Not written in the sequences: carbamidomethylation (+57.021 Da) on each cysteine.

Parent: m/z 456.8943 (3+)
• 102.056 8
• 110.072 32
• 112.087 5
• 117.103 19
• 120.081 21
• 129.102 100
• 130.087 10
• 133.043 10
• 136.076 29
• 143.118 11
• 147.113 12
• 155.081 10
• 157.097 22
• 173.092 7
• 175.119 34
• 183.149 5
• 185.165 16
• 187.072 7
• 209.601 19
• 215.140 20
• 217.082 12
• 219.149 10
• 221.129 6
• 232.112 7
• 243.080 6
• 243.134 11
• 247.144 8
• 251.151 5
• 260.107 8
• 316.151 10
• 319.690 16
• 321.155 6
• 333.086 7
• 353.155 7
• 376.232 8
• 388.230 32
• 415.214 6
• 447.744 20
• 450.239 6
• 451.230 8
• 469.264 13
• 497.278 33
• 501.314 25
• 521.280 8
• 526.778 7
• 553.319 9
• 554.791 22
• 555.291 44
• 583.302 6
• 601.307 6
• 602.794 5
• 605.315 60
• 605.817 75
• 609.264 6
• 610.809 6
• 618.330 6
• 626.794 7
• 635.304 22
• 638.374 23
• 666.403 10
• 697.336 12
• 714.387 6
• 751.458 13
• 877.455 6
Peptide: VCGDGELHLGGVR
Probability correct: 0.99
PTMs: only the fixed ones; Calculated mass: 1367.6616 Da; Precursor mass error: -0.4 ppm; Intensity explained: 31%; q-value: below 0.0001; Order taken from the database: G5-E6, G10-V12
Peak annotations: 102.06 is immonium E; 110.07 is immonium H; 112.09 is immonium R-NH3; 133.04 is immonium C(cam); 175.12 is y1; 232.11 is a2; 260.11 is b2; 319.69 is y6++; 333.09 is int. CGD; 376.23 is y7++; 388.23 is y4; 469.26 is y9++; 501.31 is y5; 526.78 is y10++; 555.29 is y11++; 626.79 is y12-NH3++; 635.30 is y12++; 638.37 is y6; 751.46 is y7

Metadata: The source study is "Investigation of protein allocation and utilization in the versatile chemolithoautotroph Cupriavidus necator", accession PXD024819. The sample comes from Cupriavidus necator H16. Conditions of this sample: strain: H16 (DSM 428); genome: GCA_000009285.2; material: whole cells; setting: chemostat steady state; medium: minimal medium, ammonium limitation (fructose carbon source); dilution rate: 0.25 per hour. For digestion, trypsin was used. Acquired on Q Exactive HF with HCD.